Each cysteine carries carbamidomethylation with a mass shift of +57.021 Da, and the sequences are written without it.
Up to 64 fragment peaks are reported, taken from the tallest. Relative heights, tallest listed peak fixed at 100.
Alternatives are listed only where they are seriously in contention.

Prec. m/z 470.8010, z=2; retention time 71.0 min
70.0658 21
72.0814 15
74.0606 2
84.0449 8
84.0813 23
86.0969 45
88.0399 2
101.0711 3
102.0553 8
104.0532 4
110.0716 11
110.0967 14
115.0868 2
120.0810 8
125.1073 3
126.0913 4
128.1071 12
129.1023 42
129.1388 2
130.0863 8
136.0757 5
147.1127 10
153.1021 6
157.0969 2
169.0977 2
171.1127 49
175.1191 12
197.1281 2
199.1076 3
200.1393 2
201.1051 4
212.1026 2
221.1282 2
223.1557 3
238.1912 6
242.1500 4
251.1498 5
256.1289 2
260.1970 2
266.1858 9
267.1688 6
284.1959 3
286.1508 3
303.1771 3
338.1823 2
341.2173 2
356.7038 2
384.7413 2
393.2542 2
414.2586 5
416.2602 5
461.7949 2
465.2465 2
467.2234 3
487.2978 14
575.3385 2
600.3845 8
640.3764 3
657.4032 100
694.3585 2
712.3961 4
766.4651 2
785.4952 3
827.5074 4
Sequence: (ac)-LKGLALQR
Reliability: likely, 75%
Could also be: LK(ac)GLALQR - long shot, 15%
Too few site-determining ions to place the modification firmly.
Organism: Mus musculus
Measured neutral mass: 939.587 Da
Peak labels under the best match: 657.4032 y6, 171.1127 internal GL, 86.0969 imm(L/I), 84.0813 imm(K-17), 487.2978 y4, 128.1071 a1, 175.1191 y1, 266.1858 b2-18, 84.0449 imm(Q-17), 600.3845 y5, 267.1688 b2-17, 416.2602 y3, 242.1500 internal LQ, 286.1508 y2-17, 101.0711 imm(Q), 785.4952 y7, 284.1959 b2, 640.3764 y6-17, 303.1771 y2, 341.2173 b3, 461.7949 precursor-18^2+, 384.7413 y7-17^2+, 393.2542 y7^2+

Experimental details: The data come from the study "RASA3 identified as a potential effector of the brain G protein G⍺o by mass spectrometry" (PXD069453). Sample: Mus musculus. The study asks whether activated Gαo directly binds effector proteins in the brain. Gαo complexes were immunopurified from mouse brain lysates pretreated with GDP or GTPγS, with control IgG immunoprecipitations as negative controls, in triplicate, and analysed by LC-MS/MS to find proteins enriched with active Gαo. Recorded for this sample: material: whole brain lysate immunoprecipitate; treatment: control IgG IP; extract: gel plug in-gel tryptic digest. The protein sample was treated with trypsin for digestion. The instrument was Q Exactive Plus.